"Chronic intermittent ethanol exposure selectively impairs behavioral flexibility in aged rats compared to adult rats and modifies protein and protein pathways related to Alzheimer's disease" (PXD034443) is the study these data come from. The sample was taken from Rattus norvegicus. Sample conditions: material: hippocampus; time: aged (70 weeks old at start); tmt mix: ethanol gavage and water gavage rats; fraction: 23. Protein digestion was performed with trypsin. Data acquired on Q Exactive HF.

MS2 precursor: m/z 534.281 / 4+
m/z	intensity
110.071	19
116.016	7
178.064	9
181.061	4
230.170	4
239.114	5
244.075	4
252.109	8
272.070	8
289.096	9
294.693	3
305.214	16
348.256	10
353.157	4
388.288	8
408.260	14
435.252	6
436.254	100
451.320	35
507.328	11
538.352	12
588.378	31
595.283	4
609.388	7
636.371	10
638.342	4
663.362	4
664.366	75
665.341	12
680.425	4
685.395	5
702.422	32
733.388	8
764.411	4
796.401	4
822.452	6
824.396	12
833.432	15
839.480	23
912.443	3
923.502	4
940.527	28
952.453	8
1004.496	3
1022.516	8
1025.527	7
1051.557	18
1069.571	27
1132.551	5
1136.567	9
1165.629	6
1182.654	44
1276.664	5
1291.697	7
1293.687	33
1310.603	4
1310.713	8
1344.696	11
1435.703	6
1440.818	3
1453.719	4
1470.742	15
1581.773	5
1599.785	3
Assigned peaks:
m/z 451.320: y(1) +K(+304.21)
m/z 588.378: y(2) +H
m/z 294.693: y(2)^2
m/z 702.422: y(3) +N
m/z 839.480: y(4) +H
m/z 940.527: y(5) +T
m/z 1069.571: y(6) +E
m/z 1182.654: y(7) +L
m/z 1310.713: y(8) +Q
m/z 1470.742: y(9) +C(+57.02)
m/z 1599.785: y(10) +E
m/z 436.254: b(1) +(+304.21)-M
m/z 664.366: b(3) +VE
m/z 824.396: b(4) +C(+57.02)
m/z 952.453: b(5) +Q
m/z 685.395: y(3)-NH3
m/z 822.452: y(4)-NH3
m/z 923.502: y(5)-NH3
m/z 1051.557: y(6)-H2O
m/z 1165.629: y(7)-NH3
m/z 1293.687: y(8)-NH3
m/z 1453.719: y(9)-NH3
m/z 1581.773: y(10)-H2O
m/z 408.260: a(1)
m/z 507.328: a(2)
m/z 636.371: a(3)
m/z 796.401: a(4)
m/z 239.114: int(TH)
m/z 252.109: int(HN)
m/z 289.096: int(C(+57.02)Q)
m/z 353.157: int(THN)
m/z 110.071: imm(H)
m/z 305.214: whole tag
Matches:
1) (+304.21)-MVEC(+57.02)QLETHNHK(+304.21) [confident]
Modified residues: a TMTpro tag on the N-terminus, carbamidomethylation on C4 and a TMTpro tag on K12; Formula: C78[13C]14H150N22[15N]4O27S2; Bonds covered: 11 of 11; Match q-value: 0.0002; Neutral mass: 2133.095 Da